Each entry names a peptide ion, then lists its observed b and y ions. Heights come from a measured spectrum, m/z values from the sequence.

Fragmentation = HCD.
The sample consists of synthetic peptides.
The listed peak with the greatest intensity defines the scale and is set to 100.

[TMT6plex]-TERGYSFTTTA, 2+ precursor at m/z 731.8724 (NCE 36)
• 191.103 / 87 "y2"
• 292.150 / 10 "y3"
• 331.218 / 11 "b1"
• 393.198 / 2 "y4"
• 418.727 / 8 "b5^2+"
• 460.260 / 17 "b2"
• 462.243 / 31 "b6^2+"
• 535.777 / 48 "b7^2+"
• 586.301 / 100 "b8^2+"
• 616.362 / 13 "b3"
• 636.825 / 85 "b9^2+"
• 687.349 / 58 "b10^2+"
• 836.446 / 7 "b5"
• 923.478 / 12 "b6"
• 1003.484 / 10 "y9"
• 1070.547 / 20 "b7"
• 1132.527 / 6 "y10"
• 1171.594 / 16 "b8"
• 1272.642 / 9 "b9"

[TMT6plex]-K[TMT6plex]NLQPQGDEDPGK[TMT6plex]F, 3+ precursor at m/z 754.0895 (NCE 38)
• 294.218 / 3 "b1^2+"
• 339.213 / 4 "y4^2+"
• 351.239 / 17 "b2^2+"
• 407.781 / 29 "b3^2+"
• 471.810 / 63 "b4^2+"
• 520.337 / 1 "b5^2+"
• 580.366 / 8 "y3"
• 584.366 / 9 "b6^2+"
• 587.428 / 7 "b1"
• 612.877 / 2 "b7^2+"
• 659.827 / 3 "y10^2+"
• 670.390 / 9 "b8^2+"
• 677.418 / 100 "y4"
• 701.471 / 12 "b2"
• 734.912 / 2 "b9^2+"
• 792.445 / 13 "y5"
• 814.555 / 11 "b3"
• 921.488 / 4 "y6"
• 942.614 / 18 "b4"
• 1093.536 / 6 "y8"
• 1318.648 / 5 "y10"

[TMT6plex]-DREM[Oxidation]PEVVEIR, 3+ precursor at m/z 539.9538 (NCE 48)
• 175.119 / 81 "y1"
• 251.153 / 31 "b2^2+"
• 288.203 / 100 "y2"
• 315.674 / 13 "b3^2+"
• 345.197 / 19 "b1"
• 389.192 / 3 "b4^2+"
• 417.246 / 10 "y3"
• 501.298 / 2 "b2"
• 502.239 / 16 "b6^2+"
• 516.314 / 16 "y4"
• 551.774 / 4 "b7^2+"
• 615.382 / 19 "y5"
• 630.341 / 2 "b3"
• 744.425 / 9 "y6"
• 841.478 / 14 "y7"

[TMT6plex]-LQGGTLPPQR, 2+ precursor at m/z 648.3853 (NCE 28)
• 175.119 / 73 "y1"
• 303.178 / 41 "y2"
• 343.254 / 77 "b1"
• 400.230 / 8 "y3"
• 471.313 / 38 "b2"
• 497.283 / 69 "y4"
• 528.334 / 8 "b3"
• 585.356 / 7 "b4"
• 610.367 / 9 "y5"
• 686.403 / 39 "b5"
• 768.436 / 8 "y7"
• 799.488 / 100 "b6"
• 825.458 / 27 "y8"
• 896.540 / 4 "b7"
• 953.516 / 48 "y9"
• 1121.652 / 15 "b9"

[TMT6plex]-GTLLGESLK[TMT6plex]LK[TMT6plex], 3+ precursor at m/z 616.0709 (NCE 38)
• 287.192 / 21 "b1"
• 376.276 / 100 "y1"
• 388.239 / 42 "b2"
• 423.812 / 25 "y3^2+"
• 480.355 / 22 "y4^2+"
• 489.360 / 71 "y2"
• 501.323 / 71 "b3"
• 523.871 / 88 "y5^2+"
• 588.392 / 23 "y6^2+"
• 614.407 / 65 "b4"
• 616.903 / 65 "y7^2+"
• 671.429 / 26 "b5"
• 673.445 / 51 "y8^2+"
• 679.426 / 99 "b9^2+"
• 729.987 / 39 "y9^2+"
• 735.968 / 47 "b10^2+"
• 780.510 / 34 "y10^2+"
• 800.472 / 55 "b6"
• 887.504 / 23 "b7"
• 1000.588 / 18 "b8"
• 1046.734 / 13 "y5"
• 1232.798 / 25 "y7"

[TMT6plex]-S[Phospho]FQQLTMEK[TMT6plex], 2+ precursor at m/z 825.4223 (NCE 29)
• 376.276 / 100 "y1"
• 397.169 / 72 "b1"
• 505.318 / 46 "y2"
• 636.359 / 55 "y3"
• 672.296 / 29 "b3"
• 737.406 / 93 "y4"
• 800.354 / 33 "b4"
• 850.491 / 62 "y5"
• 913.438 / 22 "b5"
• 978.549 / 35 "y6"
• 1106.608 / 21 "y7"
• 1253.676 / 31 "y8"
• 1274.569 / 9 "b8"

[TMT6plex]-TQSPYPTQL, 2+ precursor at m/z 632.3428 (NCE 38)
• 132.102 / 6 "y1"
• 260.160 / 15 "y2"
• 331.218 / 10 "b1"
• 361.208 / 4 "y3"
• 458.261 / 19 "y4"
• 459.276 / 24 "b2"
• 546.308 / 67 "b3"
• 643.361 / 7 "b4"
• 806.425 / 100 "b5"
• 903.477 / 2 "b6"
• 1004.525 / 7 "b7"

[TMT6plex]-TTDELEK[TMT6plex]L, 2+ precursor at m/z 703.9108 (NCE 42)
• 331.218 / 43 "b1"
• 432.266 / 15 "b2"
• 489.360 / 46 "y2"
• 547.292 / 100 "b3"
• 618.402 / 30 "y3"
• 638.363 / 17 "b7^2+"
• 676.335 / 56 "b4"
• 731.486 / 23 "y4"
• 789.419 / 30 "b5"
• 860.529 / 29 "y5"
• 918.462 / 43 "b6"
• 975.556 / 7 "y6"
• 1076.604 / 19 "y7"

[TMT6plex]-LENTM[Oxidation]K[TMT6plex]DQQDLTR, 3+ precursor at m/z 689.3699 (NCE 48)
• 175.119 / 100 "y1"
• 276.167 / 30 "y2"
• 343.254 / 53 "b1"
• 389.251 / 83 "y3"
• 472.297 / 51 "b2"
• 504.278 / 8 "y4"
• 586.340 / 19 "b3"
• 616.843 / 1 "y8^2+"
• 632.336 / 4 "y5"
• 687.387 / 14 "b4"
• 760.395 / 24 "y6"
• 875.422 / 4 "y7"